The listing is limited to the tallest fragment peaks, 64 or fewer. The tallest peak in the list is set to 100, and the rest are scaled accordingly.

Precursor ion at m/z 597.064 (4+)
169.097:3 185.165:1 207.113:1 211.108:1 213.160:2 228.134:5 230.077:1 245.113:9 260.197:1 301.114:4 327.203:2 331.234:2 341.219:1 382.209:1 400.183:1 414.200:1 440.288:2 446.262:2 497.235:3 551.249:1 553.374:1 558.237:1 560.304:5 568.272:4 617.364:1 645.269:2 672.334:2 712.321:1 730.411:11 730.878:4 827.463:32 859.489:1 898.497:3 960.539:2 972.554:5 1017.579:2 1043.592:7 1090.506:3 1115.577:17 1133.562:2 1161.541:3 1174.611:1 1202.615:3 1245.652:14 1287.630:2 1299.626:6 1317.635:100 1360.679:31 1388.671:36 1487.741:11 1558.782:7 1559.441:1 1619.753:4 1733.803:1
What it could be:
  VQVLIVNPVDSDAVAPAVNDAIK and a calcium ion in place of two protons (+37.947 Da), position not fixed by the fragments (prob. 90%)
Precursor neutral mass: 2384.227 Da
Peak labels: int AP 169.097 | int VL-28 185.165 | b2-17 211.108 | int VL 213.160 | b2 228.134 | int ND 230.077 | y2 260.197 | int NDA 301.114 | b3 327.203 | y3 331.234 | int QVL 341.219 | int PAVN 382.209 | int AVND 400.183 | int NDAI 414.200 | b4 440.288 | y4 446.262 | int PAVND 497.235 | b5 553.374 | y5 560.304 | int PAVNDA 568.272 | y14^2+ 712.321 | y7 730.411 | y8 827.463 | y9 898.497 | b10 1115.577 | a11 1174.611 | b11 1202.615 | b12-18 1299.626 | b12 1317.635 | a13 1360.679 | b13 1388.671 | b14 1487.741 | b15 1558.782 | y16 1619.753 | y17 1733.803

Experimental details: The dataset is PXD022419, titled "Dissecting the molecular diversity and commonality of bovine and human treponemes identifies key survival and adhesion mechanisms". Proteins were cut into peptides with trypsin. The measurements were made on Q Exactive.